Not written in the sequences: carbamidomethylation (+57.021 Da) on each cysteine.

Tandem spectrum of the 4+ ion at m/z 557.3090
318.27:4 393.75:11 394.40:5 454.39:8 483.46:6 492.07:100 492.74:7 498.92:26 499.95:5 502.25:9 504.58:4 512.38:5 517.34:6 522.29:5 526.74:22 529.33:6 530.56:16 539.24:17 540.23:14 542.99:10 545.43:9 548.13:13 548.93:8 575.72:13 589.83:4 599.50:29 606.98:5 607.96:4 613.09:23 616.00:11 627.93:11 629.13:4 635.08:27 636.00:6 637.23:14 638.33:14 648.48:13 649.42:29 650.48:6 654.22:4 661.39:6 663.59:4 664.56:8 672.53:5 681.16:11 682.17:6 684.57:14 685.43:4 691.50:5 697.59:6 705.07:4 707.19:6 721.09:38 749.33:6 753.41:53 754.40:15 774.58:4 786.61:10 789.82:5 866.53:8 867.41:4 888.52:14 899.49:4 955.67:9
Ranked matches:
1. LR[+10.0083]ENDDLK[+8.0142]DIPIHFAIYK[+8.0142] (0.99)
Modified residues: a heavy SILAC label on R2, a heavy SILAC label on K8 and a heavy SILAC label on K18
Formula: C83[13C]18H158N18[15N]8O29
Share of listed intensity explained: 55%
Cleavages seen: 11 of 17
Protein: CamS sex pheromone cAM373 (camS, A0A0H3KHJ9)
Species: Staphylococcus aureus
Measured neutral mass: 2225.207 Da
Residues whose order the peaks leave open: L1-D5, D9-I10, Y17-K18
What each peak is:
mz,ion
492.07,y12+++
753.41,b6
721.09,b12++
599.50,b15+++
649.42,y5
498.92,y8++
613.09,y10++
530.56,y13+++
754.40,b6 isotope
637.23,b16+++
616.00,b10++
681.16,y11++
393.75,y6++
786.61,y6
502.25,y4
664.56,b11++
866.53,b7
650.48,y5 isotope
318.27,y2
867.41,b7 isotope
899.49,y7

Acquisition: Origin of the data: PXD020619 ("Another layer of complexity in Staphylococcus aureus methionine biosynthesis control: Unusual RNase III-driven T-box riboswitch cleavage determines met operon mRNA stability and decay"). This one is from Staphylococcus aureus subsp. aureus str. Newman. enzyme=trypsin. Tandem mass spectra were obtained by CID. Low-resolution MS/MS; allow 0.5 m/z on fragment masses.